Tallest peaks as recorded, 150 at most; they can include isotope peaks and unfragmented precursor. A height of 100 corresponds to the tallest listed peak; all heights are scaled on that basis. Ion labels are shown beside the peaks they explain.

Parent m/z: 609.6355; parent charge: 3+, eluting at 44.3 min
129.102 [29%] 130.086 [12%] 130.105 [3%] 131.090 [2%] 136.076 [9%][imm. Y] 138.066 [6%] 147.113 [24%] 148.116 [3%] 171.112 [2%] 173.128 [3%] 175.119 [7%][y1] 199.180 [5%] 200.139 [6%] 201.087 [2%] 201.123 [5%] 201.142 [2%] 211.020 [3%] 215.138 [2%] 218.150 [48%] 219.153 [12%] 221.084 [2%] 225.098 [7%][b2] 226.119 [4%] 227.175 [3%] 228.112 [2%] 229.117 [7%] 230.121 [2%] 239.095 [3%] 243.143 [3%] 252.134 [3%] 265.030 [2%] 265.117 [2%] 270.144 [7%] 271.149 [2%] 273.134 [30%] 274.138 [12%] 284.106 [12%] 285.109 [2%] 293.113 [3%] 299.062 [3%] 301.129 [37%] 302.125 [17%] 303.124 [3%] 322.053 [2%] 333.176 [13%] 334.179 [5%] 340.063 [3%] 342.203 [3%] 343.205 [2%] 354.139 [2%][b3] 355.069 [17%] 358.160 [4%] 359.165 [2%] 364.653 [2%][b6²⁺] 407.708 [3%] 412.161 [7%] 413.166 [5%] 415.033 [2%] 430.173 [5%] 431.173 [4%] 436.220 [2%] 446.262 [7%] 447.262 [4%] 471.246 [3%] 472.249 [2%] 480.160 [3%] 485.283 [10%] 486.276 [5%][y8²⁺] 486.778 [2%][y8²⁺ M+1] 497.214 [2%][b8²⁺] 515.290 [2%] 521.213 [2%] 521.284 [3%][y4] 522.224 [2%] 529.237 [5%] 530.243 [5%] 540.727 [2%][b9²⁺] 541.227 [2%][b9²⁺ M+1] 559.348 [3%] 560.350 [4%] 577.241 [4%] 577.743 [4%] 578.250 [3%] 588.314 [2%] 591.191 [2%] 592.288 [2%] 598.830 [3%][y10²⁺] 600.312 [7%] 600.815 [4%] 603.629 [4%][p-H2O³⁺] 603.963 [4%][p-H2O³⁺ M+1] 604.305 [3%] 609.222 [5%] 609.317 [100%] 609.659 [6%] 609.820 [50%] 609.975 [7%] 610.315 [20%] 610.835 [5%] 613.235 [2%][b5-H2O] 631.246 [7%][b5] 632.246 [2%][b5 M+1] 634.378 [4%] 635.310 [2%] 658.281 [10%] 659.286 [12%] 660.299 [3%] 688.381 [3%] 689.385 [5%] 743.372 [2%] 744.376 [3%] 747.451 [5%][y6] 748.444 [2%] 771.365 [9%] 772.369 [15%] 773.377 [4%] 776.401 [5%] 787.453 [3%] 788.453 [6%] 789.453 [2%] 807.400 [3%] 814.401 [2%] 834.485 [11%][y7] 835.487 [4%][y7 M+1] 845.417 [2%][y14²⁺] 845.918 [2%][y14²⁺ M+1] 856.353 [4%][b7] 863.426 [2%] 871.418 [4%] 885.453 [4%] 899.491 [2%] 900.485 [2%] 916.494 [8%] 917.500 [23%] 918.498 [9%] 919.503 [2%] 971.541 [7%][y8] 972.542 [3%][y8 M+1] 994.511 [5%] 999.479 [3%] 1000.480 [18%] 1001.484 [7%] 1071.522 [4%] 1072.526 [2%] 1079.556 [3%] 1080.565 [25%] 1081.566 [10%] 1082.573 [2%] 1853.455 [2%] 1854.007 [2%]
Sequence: HSEYNPQHSLLAQFR
Estimated probability: 90%
PTMs: none | Chemical formula: C81H119N25O24 | Calculated mass: 1825.8860 Da | Mass error: -0.7 ppm | Protein: Mothers against decapentaplegic homolog 1 (SMAD1, Q15797) | Organism: Homo sapiens | Precursor neutral mass: 1825.885 Da | Order taken from the database: Y4-N5, A12-F14
Likely also present: HYEVEILDAK/2 at m/z 608.81, with y1 147.113, y2 218.150, b2 301.129, y3 333.176, b3 430.173, y4 446.262, b4 529.237, y5 559.348, b5 658.281, b6 771.365, y7 787.453, y8 916.494, b8 999.479, y9 1079.556

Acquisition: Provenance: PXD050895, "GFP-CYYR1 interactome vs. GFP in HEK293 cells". Sample species: Homo sapiens. Conditions of this sample: strain: HEK293; material: cell lysate; extract: GFP-Trap affinity pull-down. Enzyme: trypsin. Peptides were fragmented with HCD and the spectra were recorded on Q Exactive HF-X.